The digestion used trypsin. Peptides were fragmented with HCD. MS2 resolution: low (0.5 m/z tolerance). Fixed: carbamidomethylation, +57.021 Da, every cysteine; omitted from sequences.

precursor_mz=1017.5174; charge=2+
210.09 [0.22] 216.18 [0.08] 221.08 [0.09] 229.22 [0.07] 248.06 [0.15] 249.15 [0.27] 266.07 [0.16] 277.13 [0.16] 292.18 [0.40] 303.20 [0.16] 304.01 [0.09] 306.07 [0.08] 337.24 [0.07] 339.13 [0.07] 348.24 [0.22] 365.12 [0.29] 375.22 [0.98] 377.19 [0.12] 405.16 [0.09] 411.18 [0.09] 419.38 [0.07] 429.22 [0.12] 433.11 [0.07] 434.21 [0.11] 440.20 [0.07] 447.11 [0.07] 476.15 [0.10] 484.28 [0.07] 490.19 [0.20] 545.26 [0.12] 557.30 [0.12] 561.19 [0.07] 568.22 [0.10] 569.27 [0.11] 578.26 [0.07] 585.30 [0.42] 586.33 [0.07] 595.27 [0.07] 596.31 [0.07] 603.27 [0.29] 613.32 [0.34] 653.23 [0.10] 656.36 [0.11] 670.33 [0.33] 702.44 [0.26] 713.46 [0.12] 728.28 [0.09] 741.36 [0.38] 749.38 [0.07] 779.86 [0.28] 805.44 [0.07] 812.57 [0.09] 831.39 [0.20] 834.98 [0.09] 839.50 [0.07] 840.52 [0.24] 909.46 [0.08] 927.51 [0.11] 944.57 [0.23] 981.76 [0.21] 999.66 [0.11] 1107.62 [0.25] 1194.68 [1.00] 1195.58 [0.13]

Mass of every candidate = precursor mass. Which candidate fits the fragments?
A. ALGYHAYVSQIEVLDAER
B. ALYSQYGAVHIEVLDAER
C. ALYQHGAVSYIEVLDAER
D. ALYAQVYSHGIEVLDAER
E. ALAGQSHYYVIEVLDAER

Answer: C

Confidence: confident
Interpreted peaks: 375.22 (y3), 490.19 (y4), 603.27 (y5), 702.44 (y6), 831.39 (y7), 944.57 (y8), 1107.62 (y9), 1194.68 (y10), 779.86 (y14++), 348.24 (b3), 476.15 (b4), 613.32 (b5), 670.33 (b6), 741.36 (b7), 840.52 (b8), 927.51 (b9), 595.27 (b5-H2O), 653.23 (b6-NH3), 909.46 (b9-H2O), 713.46 (a7), 585.30 (a5 or y5-H2O), 1195.58 (y10 iso1)